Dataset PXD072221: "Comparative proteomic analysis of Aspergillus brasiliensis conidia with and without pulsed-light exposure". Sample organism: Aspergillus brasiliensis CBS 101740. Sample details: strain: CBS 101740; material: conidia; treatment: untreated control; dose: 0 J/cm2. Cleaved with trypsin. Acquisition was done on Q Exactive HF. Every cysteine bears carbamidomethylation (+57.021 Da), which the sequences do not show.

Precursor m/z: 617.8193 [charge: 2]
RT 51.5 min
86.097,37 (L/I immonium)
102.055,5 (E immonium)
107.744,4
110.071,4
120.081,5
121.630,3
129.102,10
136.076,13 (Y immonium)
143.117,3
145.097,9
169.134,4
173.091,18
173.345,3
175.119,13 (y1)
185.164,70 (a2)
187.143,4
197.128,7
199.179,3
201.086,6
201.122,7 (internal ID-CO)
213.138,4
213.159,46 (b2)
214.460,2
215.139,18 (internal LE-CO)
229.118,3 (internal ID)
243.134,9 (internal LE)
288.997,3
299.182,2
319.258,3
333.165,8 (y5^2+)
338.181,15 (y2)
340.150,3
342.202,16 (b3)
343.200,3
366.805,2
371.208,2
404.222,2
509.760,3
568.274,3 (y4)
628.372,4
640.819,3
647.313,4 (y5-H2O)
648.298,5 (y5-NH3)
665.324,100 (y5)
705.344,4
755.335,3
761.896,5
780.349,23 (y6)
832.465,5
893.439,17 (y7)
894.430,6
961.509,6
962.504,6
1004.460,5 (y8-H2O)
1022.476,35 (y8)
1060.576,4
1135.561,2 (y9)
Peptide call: VLEIDPTEYR - 99%
Molecular formula: C55H87N13O19 | Precursor error: -0.1 ppm | Matched intensity: 74% | Cleavages seen: 8 of 9 | Protein match: Coatomer subunit alpha (ASPBRDRAFT_196184, A0A1L9UK38) | Location: 601-610 | Residues the ladder does not order: T7-E8